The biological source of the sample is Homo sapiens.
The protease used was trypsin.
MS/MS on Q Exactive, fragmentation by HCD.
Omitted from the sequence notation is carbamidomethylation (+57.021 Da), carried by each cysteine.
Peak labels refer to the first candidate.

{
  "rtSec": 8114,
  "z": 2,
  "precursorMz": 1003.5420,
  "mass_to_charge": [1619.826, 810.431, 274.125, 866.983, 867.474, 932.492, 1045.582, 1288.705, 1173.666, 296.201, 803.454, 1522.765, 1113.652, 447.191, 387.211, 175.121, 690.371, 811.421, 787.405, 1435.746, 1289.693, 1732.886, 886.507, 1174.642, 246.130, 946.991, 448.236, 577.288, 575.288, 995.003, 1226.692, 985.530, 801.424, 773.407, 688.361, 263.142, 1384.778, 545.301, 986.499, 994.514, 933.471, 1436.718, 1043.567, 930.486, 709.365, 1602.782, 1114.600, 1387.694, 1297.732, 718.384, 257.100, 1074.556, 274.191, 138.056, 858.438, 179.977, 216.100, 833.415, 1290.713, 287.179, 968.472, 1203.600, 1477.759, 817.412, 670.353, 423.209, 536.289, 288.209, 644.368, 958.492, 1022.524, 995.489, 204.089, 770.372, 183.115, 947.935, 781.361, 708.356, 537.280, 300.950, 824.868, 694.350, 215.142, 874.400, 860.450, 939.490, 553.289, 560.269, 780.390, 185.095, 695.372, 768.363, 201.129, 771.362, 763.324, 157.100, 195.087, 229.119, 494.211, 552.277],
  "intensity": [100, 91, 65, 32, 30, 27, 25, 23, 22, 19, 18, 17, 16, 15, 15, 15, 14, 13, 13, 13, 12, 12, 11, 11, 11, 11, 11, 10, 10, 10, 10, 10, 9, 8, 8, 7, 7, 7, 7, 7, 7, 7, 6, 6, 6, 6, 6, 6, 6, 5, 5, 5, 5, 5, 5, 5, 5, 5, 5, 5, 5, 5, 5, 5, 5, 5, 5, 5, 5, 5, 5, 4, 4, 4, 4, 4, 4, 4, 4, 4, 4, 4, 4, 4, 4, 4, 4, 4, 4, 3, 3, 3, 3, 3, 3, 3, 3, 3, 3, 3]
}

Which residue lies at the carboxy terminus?
Arginine, R.

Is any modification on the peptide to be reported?
No, nothing to report.

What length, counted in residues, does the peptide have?
Peptide length = 16 residues.

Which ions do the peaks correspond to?
- 175.121: y1+ +R
- 288.209: y2+ +I
- 448.236: y3+ +C
- 577.288: y4+ +E
- 690.371: y5+ +L
- 803.454: y6+ +L
- 932.492: y7+ +E
- 1045.582: y8+ +L
- 1173.666: y9+ +K
- 1288.705: y10+ +D
- 1435.746: y11+ +F
- 718.384: y11++
- 1522.765: y12+ +S
- 1619.826: y13+ +P
- 810.431: y13++
- 866.983: y14++ +L
- 946.991: y15++ +C
- 274.125: b2+ +LC
- 387.211: b3+ +L
- 1074.556: b9+
- 1203.600: b10+ +E
- 801.424: y13-H2O++
- 858.438: y14-NH3++
- 553.289: b5-H2O+
- 246.130: a2+
- 994.514: p-H2O++
- 995.003: p-NH3++
- 157.100: PS-CO internal
- 185.095: PS internal
- 447.191: PSFD internal
- 575.288: PSFDK internal

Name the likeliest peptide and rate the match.
1. LCLPSFDKLELLECIR - 99%

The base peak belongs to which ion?
Peak m/z 1619.826 -> y13+: the last 13 residues (PSFDKLELLECIR), charge 1+.